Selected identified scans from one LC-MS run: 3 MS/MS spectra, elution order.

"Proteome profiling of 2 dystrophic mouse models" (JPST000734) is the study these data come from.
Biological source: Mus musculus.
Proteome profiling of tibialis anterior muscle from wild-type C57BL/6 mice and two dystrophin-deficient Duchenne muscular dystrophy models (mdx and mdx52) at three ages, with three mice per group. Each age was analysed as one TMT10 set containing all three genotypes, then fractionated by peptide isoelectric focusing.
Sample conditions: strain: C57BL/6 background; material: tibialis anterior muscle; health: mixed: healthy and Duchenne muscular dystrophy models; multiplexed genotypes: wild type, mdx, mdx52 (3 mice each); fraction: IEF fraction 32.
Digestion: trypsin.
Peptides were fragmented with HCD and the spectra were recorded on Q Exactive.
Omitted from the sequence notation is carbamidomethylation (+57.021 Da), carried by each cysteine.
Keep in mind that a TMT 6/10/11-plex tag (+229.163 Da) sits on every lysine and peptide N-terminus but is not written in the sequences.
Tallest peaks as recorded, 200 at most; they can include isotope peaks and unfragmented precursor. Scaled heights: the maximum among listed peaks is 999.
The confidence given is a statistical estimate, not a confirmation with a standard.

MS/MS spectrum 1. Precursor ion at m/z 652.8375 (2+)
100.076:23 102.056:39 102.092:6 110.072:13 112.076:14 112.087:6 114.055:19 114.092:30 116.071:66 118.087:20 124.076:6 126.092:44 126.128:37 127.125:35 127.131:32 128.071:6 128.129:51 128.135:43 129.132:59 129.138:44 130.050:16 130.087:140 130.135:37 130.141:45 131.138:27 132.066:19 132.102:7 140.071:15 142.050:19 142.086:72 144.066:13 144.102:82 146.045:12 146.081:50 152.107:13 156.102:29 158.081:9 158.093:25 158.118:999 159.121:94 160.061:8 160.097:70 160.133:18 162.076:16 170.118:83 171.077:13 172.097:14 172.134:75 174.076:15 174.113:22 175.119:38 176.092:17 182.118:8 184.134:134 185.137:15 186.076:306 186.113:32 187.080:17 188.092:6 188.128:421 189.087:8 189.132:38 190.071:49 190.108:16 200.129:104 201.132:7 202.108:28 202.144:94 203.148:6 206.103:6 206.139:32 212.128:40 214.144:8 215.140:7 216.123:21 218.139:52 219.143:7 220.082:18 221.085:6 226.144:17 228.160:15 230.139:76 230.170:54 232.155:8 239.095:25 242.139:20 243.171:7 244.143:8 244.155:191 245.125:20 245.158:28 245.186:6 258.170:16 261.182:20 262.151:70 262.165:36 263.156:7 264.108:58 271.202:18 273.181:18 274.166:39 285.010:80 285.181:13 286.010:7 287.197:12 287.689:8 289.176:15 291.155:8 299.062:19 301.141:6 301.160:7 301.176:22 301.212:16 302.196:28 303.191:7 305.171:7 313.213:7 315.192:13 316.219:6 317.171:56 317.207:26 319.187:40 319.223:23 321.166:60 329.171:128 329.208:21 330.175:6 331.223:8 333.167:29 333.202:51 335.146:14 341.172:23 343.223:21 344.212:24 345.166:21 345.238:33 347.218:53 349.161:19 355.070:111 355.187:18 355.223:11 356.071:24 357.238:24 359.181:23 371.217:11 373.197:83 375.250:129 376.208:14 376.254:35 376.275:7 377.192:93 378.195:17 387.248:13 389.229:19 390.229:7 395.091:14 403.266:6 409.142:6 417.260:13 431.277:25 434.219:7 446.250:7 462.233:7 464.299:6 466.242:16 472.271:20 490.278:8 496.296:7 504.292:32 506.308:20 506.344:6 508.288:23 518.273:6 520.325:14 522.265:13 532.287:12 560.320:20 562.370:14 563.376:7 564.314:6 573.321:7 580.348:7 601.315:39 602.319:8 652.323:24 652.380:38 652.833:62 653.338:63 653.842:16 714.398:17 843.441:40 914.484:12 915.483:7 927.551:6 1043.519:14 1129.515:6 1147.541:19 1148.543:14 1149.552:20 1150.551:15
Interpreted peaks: 175.119 [y1 +R]; 262.151 [y2 +S]; 462.233 [y4 +AE]; 344.212 [b1 +N]; 472.271 [b2 +Q]; 601.315 [b3 +E]; 714.398 [b4 +L]; 843.441 [b5 +E]; 914.484 [b6 +A]; 1043.519 [b7 +E]; 158.093 [y1-NH3]; 244.143 [y2-H2O]; 245.125 [y2-NH3]; 316.219 [a1]; 573.321 [a3]; 652.833 [precursor(2+)]; 102.056 [imm E]; 112.087 [imm R-NH3]; 230.170 [cleaved tag]; 126.128 [tag reporter]; 127.125 [tag reporter]; 127.131 [tag reporter]; 128.129 [tag reporter]; 128.135 [tag reporter]; 129.132 [tag reporter]; 129.138 [tag reporter]; 130.135 [tag reporter]; 130.141 [tag reporter]; 131.138 [tag reporter]; 263.156 [y2 isotope]; 602.319 [b3 isotope]; 653.338 [precursor(2+) isotope]; 653.842 [precursor(2+) 2nd isotope]; 915.483 [b6 isotope]
Call: NQELEAESR (prob. 90%)
Matched intensity: 14%
Cleavages seen: 8 of 8
Order not shown by the fragments: none

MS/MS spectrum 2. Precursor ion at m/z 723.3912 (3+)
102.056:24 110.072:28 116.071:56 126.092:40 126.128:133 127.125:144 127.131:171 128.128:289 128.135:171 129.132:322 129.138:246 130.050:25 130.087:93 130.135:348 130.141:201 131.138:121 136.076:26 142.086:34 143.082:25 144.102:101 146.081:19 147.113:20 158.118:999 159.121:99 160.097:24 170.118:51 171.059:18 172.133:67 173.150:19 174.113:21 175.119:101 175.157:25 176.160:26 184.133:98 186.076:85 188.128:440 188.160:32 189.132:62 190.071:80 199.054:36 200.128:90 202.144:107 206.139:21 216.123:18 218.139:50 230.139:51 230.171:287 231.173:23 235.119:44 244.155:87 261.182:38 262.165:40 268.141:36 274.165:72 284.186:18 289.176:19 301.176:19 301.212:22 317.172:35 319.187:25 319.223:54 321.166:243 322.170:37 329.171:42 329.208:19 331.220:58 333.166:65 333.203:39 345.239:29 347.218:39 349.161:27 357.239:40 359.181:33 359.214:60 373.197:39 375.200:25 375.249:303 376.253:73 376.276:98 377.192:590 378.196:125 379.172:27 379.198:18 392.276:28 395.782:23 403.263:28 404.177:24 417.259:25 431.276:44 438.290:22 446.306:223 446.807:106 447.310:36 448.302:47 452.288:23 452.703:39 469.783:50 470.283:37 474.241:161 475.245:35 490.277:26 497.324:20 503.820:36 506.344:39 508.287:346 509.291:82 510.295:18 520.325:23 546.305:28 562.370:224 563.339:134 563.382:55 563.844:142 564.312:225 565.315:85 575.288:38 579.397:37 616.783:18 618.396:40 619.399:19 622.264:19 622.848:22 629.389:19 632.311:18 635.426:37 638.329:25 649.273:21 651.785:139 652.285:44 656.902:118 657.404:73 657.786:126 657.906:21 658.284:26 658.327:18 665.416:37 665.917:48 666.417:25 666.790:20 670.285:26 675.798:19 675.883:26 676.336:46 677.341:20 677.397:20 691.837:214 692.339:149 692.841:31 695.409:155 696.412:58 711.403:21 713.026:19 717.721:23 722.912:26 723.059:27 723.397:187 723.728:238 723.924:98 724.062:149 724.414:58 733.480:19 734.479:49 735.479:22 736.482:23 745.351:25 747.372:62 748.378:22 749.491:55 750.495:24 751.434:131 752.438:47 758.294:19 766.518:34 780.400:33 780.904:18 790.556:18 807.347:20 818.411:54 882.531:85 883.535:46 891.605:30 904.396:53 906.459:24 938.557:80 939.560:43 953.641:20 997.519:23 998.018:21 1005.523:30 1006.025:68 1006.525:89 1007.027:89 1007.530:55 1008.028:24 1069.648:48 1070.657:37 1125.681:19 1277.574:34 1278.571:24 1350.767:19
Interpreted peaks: 376.276 [y1 +K]; 790.556 [y3 +GK]; 395.782 [y3(2+)]; 891.605 [y4 +T]; 446.306 [y4(2+)]; 503.820 [y5(2+) +D]; 1350.767 [y8 +SQE]; 675.883 [y8(2+)]; 711.403 [y9(2+) +A]; 359.214 [b1 +E]; 474.241 [b2 +D]; 575.288 [b3 +T]; 676.336 [b4 +T]; 747.372 [b5 +A]; 818.411 [b6 +A]; 1277.574 [b10]; 658.327 [b4-H2O]; 331.220 [a1]; 717.721 [precursor-NH3(3+)]; 723.397 [precursor(3+)]; 102.056 [imm E]; 230.171 [cleaved tag]; 126.128 [tag reporter]; 127.125 [tag reporter]; 127.131 [tag reporter]; 128.128 [tag reporter]; 128.135 [tag reporter]; 129.132 [tag reporter]; 129.138 [tag reporter]; 130.135 [tag reporter]; 130.141 [tag reporter]; 131.138 [tag reporter]; 231.173 [cleaved tag isotope]; 446.807 [y4(2+) isotope]; 447.310 [y4(2+) 2nd isotope]; 475.245 [b2 isotope]; 677.341 [b4 isotope]; 723.728 [precursor(3+) isotope]; 724.062 [precursor(3+) 2nd isotope]; 748.378 [b5 isotope]; 1278.571 [b10 isotope]
Call: EDTTAASQEDTGKK (prob. 90%)
Matched intensity: 29%
Cleavages seen: 10 of 13
Order not shown by the fragments: S7-E9, G12-K13

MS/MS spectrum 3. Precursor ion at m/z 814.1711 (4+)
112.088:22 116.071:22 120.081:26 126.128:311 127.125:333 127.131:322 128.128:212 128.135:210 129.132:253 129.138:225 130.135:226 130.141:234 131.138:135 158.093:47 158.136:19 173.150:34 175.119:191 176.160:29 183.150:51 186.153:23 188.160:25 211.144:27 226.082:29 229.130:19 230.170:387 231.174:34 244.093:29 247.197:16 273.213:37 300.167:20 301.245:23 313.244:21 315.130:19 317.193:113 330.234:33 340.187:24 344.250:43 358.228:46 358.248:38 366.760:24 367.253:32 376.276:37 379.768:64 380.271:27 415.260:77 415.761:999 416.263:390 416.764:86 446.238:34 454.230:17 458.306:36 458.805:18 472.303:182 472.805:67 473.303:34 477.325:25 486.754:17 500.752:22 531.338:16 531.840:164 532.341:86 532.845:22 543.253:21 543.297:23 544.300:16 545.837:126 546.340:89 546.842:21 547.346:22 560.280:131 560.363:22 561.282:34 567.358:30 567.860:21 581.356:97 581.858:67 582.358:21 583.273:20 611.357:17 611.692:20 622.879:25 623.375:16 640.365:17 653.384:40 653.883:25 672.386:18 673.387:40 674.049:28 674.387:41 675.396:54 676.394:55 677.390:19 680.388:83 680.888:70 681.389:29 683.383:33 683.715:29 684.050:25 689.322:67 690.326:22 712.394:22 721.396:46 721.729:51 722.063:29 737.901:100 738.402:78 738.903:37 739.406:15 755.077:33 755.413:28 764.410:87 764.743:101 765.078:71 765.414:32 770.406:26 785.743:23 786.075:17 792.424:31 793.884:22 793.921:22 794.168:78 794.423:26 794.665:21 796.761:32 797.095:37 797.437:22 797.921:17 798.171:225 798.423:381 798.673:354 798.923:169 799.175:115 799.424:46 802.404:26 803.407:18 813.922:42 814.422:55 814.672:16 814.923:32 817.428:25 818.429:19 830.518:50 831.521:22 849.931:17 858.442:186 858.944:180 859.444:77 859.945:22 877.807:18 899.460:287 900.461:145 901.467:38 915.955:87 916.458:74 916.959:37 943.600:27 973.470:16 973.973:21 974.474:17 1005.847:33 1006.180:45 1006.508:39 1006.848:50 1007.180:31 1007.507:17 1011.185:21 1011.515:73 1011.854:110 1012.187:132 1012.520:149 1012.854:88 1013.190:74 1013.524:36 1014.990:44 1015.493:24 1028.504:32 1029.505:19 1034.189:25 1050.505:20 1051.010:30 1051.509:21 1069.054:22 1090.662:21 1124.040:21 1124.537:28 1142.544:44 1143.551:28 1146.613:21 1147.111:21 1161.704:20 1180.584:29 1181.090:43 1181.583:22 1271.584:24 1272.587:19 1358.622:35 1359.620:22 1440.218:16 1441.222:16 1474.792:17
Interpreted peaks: 175.119 [y1 +R]; 317.193 [y3 +AA]; 446.238 [y4 +E]; 560.280 [y5 +N]; 689.322 [y6 +E]; 802.404 [y7 +I]; 899.460 [y8 +P]; 1028.504 [y9 +E]; 1142.544 [y10 +N]; 1271.584 [y11 +E]; 1358.622 [y12 +S]; 858.442 [y13(2+) +K]; 915.955 [y14(2+) +D]; 973.470 [y15(2+) +D]; 358.228 [b1 +Q]; 358.248 [b2(2+) +K]; 830.518 [b3 +D]; 415.761 [b3(2+)]; 943.600 [b4 +I]; 472.303 [b4(2+)]; 1090.662 [b5 +F]; 545.837 [b5(2+)]; 1161.704 [b6 +A]; 581.356 [b6(2+)]; 712.394 [b8(2+) +M[+15.9949]D]; 785.743 [b14(3+)]; 158.093 [y1-NH3]; 229.130 [y2-NH3]; 300.167 [y3-NH3]; 543.253 [y5-NH3]; 849.931 [y13-NH3(2+)]; 1440.218 [y21-NH3(2+)]; 1474.792 [b9-CH4SO]; 330.234 [a1]; 798.171 [precursor-CH4SO(4+)]; 183.150 [PI-CO internal]; 211.144 [PI internal]; 226.082 [EN-H2O internal]; 244.093 [EN internal]; 315.130 [NEA internal]; 340.187 [EPI internal]; 454.230 [NEPI internal]; 583.273 [PIENE internal]; 112.088 [imm R-NH3]; 120.081 [imm F]; 230.170 [cleaved tag]; 126.128 [tag reporter]; 127.125 [tag reporter]; 127.131 [tag reporter]; 128.128 [tag reporter]; 128.135 [tag reporter]; 129.132 [tag reporter]; 129.138 [tag reporter]; 130.135 [tag reporter]; 130.141 [tag reporter]; 131.138 [tag reporter]; 231.174 [cleaved tag isotope]; 416.263 [b3(2+) isotope]; 416.764 [b3(2+) 2nd isotope]; 472.805 [b4(2+) isotope]; 473.303 [b4(2+) 2nd isotope]; 546.340 [b5(2+) isotope]; 546.842 [b5(2+) 2nd isotope]; 547.346 [b5(2+) 3rd isotope]; 561.282 [y5 isotope]; 581.858 [b6(2+) isotope]; 582.358 [b6(2+) 2nd isotope]; 690.326 [y6 isotope]; 786.075 [b14(3+) isotope]; 798.423 [precursor-CH4SO(4+) isotope]; 798.673 [precursor-CH4SO(4+) 2nd isotope]; 798.923 [precursor-CH4SO(4+) 3rd isotope]; 803.407 [y7 isotope]; 831.521 [b3 isotope]; 858.944 [y13(2+) isotope]; 859.444 [y13(2+) 2nd isotope]; 859.945 [y13(2+) 3rd isotope]; 900.461 [y8 isotope]; 901.467 [y8 2nd isotope]; 916.458 [y14(2+) isotope]; 916.959 [y14(2+) 2nd isotope]; 973.973 [y15(2+) isotope]; 974.474 [y15(2+) 2nd isotope]; 1029.505 [y9 isotope]; 1143.551 [y10 isotope]; 1272.587 [y11 isotope]; 1359.620 [y12 isotope]
Call: QKDIFAM[+15.9949]DDKSENEPIENEAAR (prob. 99%)
Matched intensity: 67%
Cleavages seen: 20 of 21
Order not shown by the fragments: none